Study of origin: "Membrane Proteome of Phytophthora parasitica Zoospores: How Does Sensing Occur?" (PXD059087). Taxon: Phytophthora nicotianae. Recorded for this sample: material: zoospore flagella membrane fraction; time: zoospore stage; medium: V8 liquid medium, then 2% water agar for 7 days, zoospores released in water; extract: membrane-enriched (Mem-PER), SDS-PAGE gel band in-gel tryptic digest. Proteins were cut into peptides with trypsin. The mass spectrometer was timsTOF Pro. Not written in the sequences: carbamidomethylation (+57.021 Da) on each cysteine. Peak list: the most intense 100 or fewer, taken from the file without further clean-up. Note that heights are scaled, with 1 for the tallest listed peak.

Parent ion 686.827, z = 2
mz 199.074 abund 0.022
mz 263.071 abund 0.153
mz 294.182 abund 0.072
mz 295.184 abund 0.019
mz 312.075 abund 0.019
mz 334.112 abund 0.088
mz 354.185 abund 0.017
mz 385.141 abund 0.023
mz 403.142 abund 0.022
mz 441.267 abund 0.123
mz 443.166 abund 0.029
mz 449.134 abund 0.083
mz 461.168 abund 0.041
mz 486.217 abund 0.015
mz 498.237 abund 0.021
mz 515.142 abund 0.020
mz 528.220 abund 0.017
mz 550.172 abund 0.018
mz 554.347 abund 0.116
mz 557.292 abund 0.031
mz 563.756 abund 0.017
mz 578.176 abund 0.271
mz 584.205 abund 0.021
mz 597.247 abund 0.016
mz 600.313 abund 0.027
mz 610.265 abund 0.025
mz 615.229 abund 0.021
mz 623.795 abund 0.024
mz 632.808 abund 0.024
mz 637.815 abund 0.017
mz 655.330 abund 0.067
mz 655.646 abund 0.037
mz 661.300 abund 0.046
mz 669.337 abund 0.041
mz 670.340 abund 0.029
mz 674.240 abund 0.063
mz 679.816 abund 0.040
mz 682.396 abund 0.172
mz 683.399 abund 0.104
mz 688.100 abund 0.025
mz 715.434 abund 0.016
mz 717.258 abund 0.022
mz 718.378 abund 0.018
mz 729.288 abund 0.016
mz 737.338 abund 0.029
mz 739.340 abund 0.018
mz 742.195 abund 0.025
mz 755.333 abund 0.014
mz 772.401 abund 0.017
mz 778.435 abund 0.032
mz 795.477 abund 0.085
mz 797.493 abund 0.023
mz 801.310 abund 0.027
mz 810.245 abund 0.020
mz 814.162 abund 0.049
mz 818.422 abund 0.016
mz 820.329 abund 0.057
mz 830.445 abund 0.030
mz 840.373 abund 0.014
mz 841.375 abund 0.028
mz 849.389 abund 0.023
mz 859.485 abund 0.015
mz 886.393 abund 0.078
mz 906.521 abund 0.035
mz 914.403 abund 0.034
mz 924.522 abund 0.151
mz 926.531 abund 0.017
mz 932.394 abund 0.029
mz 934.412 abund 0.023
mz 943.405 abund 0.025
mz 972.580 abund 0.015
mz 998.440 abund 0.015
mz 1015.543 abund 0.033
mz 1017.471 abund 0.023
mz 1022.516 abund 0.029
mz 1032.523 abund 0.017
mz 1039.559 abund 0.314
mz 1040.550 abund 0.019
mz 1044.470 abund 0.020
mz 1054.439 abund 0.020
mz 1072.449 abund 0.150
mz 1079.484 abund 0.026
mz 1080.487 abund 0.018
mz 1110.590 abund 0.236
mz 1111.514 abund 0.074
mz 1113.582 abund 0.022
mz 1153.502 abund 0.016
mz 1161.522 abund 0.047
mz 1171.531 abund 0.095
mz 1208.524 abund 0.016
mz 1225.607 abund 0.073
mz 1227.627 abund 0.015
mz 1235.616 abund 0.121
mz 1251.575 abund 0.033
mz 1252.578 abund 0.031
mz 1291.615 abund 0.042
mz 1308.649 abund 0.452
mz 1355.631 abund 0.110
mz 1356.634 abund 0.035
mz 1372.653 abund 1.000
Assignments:
| m/z | ion |
|---|---|
| 294.182 | y2+ +FK |
| 682.396 | y5+ +QLF |
| 795.477 | y6+ +L |
| 924.522 | y7+ +E |
| 1039.559 | y8+ +D |
| 1110.590 | y9+ +A |
| 1225.607 | y10+ +D |
| 263.071 | b2+ +M[Oxidation]D |
| 334.112 | b3+ +A |
| 449.134 | b4+ +D |
| 578.176 | b5+ +E |
| 932.394 | b8+ +LQL |
| 1079.484 | b9+ +F |
| 906.521 | y7-H2O+ |
| 1022.516 | y8-NH3+ |
| 199.074 | b2-CH4SO+ |
| 801.310 | b7-H2O+ |
| 914.403 | b8-H2O+ |
| 1208.524 | b10-H2O+ |
| 1372.653 | parent+ |
| 295.184 | y2+ isotope |
| 683.399 | y5+ isotope |
| 1080.487 | b9+ isotope |
Leading candidate: M[Oxidation]DADELQLFFK
Match probability: 0.99
Other contenders: none found
Mods: oxidation on M1
Chemical formula: C62H93N13O20S
Backbone bonds with an ion: 8 of 10
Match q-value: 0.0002
Residues the ladder does not order: Q7-L8, F10-K11